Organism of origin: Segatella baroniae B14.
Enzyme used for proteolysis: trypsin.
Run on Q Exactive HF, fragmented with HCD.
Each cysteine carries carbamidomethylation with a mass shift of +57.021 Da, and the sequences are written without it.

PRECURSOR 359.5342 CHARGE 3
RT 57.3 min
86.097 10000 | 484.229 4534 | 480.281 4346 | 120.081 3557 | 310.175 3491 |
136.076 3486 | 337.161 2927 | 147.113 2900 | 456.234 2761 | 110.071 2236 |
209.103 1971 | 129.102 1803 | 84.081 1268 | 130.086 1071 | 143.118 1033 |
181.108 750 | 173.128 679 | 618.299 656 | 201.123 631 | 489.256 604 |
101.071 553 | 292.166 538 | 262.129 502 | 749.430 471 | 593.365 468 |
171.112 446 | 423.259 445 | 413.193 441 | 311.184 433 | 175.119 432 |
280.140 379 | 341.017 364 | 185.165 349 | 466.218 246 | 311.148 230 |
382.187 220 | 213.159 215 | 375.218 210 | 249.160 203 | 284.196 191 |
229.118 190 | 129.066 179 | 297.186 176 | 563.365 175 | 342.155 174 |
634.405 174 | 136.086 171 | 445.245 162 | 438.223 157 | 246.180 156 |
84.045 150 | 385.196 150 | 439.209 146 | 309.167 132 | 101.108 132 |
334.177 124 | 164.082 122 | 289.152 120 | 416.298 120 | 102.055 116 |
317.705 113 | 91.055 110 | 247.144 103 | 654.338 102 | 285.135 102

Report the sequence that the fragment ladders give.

At charge 3+, a precursor m/z of 359.5342 gives a neutral mass of 1075.581 Da.

y series from the C-terminal end, starting value H2O + H+ (19.018):
y1 147.113: +128.095 = K
y2 310.175: +163.062 = Y
y3 423.259: +113.084 = L/I
y4 480.281: +57.022 = G
y5 593.365: +113.084 = L/I
Going from the last y ion to the whole peptide (MH+): 483.22 = a stretch that the mass alone does not identify

b series, reading in from the N-terminus, initial value a proton (1.007):
b2 209.103: +208.096 = maybe A + H; order not shown
b3 280.140: +71.037 = A
b4 337.161: +57.021 = G
b5 484.229: +147.068 = F
b7 654.338: +170.109 = maybe A + V, or G + L/I; order not shown
How far from the last b ion to MH+ minus water? 404.24 = a stretch that the mass alone does not identify

Result: {208.096}AGFLGLYK, incomplete where a mass is shown. I and L are not distinguished.

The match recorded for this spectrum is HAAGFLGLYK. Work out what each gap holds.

208.096 = HA (calculated 208.096)
Whole peptide: calculated 1075.581 Da, measured 1075.581.

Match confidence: confident
Matched peaks:
* 84.081 = Imm-K-NH3
* 86.097 = Imm-L/I
* 101.071 = int. AG-CO
* 101.108 = Imm-K
* 110.071 = Imm-H
* 120.081 = Imm-F
* 129.066 = int. AG
* 129.102 = y1-H2O
* 130.086 = y1-NH3
* 136.076 = Imm-Y
* 143.118 = int. LG-CO
* 147.113 = y1
* 171.112 = int. LG
* 181.108 = a2
* 209.103 = b2
* 262.129 = b3-H2O
* 280.140 = b3
* 284.196 = int. LGL
* 292.166 = y2-H2O
* 297.186 = y5++
* 309.167 = a4
* 310.175 = y2
* 334.177 = int. GLY
* 337.161 = b4
* 423.259 = y3
* 456.234 = a5
* 466.218 = b5-H2O
* 480.281 = y4
* 484.229 = b5
* 593.365 = y5
* 654.338 = b7